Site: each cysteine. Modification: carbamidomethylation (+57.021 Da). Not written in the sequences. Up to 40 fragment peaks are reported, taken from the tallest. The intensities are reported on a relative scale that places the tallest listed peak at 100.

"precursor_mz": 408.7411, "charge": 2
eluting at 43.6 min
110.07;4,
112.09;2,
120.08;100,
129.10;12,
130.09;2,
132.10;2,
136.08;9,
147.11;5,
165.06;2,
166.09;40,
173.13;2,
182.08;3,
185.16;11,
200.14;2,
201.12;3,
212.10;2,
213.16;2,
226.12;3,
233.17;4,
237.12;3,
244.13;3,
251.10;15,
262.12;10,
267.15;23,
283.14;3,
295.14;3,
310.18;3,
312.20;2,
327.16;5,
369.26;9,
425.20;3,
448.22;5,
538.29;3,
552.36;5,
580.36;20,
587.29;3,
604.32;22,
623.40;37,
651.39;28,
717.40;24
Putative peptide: unassigned
Measured neutral mass: 815.468 Da

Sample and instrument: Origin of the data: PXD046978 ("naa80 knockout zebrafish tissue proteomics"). Sample source (organism): Danio rerio. The sample: material: gut; genotype: wild type. Protease: trypsin. Acquired on Orbitrap Exploris 480 with HCD.